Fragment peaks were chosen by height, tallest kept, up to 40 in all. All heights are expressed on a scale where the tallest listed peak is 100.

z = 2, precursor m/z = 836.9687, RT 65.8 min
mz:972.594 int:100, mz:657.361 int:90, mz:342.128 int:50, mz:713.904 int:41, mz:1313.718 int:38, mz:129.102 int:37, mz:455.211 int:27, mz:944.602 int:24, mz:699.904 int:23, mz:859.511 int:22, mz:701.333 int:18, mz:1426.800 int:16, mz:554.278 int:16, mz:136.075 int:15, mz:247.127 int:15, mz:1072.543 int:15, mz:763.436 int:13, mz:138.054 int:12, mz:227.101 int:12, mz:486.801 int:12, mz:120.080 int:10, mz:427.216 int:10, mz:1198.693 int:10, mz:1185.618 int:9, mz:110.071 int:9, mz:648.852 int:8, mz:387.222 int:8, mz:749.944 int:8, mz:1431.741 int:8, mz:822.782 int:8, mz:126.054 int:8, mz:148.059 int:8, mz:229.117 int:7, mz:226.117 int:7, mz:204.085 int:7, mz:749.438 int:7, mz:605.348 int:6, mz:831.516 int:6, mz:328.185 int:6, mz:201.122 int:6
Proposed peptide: KIGARVYALPEDLVE
Estimated confidence: very high
Alternatives: none in contention
Modified residues: none
Error: +2.0 ppm
Annotated peaks: 148.059 (y1), 247.127 (y2), 701.333 (y6), 1431.741 (y13), 859.511 (b8), 972.594 (b9), 486.801 (b9++), 1198.693 (b11), 1313.718 (b12), 657.361 (b12++), 1426.800 (b13), 713.904 (b13++), 763.436 (b14++), 229.117 (y2-H2O), 648.852 (b12-NH3++), 831.516 (a8), 944.602 (a9), 227.101 (internal-PE), 328.185 (internal-DLV), 342.128 (internal-PED), 455.211 (internal-LPED), 554.278 (internal-PEDLV), 136.075 (imm(Y))

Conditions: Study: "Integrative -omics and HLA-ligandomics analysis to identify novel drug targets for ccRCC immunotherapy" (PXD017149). The biological source of the sample is Homo sapiens. Prep note: protease digestion skipped. Fragment spectra were generated by HCD and measured on LTQ Orbitrap.